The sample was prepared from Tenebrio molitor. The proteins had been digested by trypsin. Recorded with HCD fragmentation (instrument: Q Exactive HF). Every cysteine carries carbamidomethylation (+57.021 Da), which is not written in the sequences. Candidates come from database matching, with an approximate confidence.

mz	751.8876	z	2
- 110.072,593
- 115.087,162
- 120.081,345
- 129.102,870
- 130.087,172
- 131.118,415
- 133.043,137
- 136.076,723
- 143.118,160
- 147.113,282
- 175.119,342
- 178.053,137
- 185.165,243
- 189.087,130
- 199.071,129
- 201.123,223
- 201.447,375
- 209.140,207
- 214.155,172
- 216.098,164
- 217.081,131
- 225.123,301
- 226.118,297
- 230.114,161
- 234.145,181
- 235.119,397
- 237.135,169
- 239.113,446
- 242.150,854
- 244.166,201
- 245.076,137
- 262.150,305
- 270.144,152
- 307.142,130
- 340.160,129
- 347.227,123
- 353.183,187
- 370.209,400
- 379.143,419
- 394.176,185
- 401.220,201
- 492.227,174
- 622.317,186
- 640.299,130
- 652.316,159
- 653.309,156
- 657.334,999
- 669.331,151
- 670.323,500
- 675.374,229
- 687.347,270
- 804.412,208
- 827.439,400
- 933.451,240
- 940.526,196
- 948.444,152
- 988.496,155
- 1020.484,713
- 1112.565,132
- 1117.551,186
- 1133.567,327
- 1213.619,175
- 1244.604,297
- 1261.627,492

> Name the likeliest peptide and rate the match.
LQQLSEEAEQLSK [99%]

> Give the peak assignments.
147.113 y1; 234.145 y2; 347.227 y3; 804.412 y7; 933.451 y8; 1020.484 y9; 1133.567 y10; 1261.627 y11; 242.150 b2; 370.209 b3; 129.102 y1-18; 130.087 y1-17; 1244.604 y11-17; 622.317 y11-18(2+); 225.123 b2-17; 353.183 b3-17; 214.155 a2

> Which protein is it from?
VPS37 C-terminal domain-containing protein (GEV33_011427, A0A8J6HBB2), residues 82 to 94.

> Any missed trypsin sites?
Missed sites: 0.